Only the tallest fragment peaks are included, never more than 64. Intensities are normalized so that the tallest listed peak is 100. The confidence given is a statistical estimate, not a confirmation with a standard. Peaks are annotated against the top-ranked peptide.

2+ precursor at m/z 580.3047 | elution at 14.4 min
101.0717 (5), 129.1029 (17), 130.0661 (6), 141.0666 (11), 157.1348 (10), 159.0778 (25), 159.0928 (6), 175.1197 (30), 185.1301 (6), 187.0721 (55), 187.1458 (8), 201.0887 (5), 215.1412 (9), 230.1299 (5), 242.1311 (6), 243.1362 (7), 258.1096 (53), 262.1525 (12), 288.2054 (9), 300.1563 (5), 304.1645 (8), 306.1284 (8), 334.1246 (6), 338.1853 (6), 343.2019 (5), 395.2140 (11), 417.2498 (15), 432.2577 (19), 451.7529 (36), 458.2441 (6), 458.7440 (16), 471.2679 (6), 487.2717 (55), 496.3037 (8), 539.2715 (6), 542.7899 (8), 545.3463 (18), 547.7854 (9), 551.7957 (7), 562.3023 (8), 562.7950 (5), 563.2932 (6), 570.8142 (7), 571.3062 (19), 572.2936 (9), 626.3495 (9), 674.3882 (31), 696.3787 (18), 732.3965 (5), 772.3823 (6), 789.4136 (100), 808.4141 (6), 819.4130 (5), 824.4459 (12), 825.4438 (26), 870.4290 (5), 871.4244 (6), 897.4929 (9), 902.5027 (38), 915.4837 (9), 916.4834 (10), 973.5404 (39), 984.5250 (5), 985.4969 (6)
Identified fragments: 157.1348 AL-CO internal, 159.0778 a2, 175.1197 y1, 185.1301 AL internal, 187.0721 b2, 201.0887 EA internal, 215.1412 EI-CO internal, 243.1362 EI internal, 258.1096 b3, 300.1563 ALD internal, 304.1645 y2, 395.2140 y6^2, 432.2577 y3, 451.7529 y7^2, 487.2717 y8^2, 542.7899 y9-H2O^2, 545.3463 y4, 551.7957 y9^2, 571.3062 parent-H2O^2, 674.3882 y5, 772.3823 y6-NH3, 789.4136 y6, 902.5027 y7, 973.5404 y8, 985.4969 b9
Match: GEALDEIKER
ID confidence: confident
Also possible: n/a
Formula: C48H82N14O19
Calculated monoisotopic mass: 1158.5881 Da
Mass error: +5.8 ppm
Explained intensity: 65%
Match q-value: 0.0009
From protein: ATP-dependent helicase/nuclease subunit A (addA, A0A1M6H9V7)
Residues: 298-307

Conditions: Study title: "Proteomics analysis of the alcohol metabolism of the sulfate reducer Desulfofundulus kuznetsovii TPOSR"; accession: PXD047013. The specimen is from Desulfofundulus sp. TPOSR. Sample conditions: strain: TPOSR (DSM 110707); genome: GCF_011393055.1; material: cells; treatment: methanol (20 mM) as electron donor; time: mid-exponential phase. Enzyme used for proteolysis: trypsin. Instrument: Orbitrap Exploris 480; fragmentation: HCD.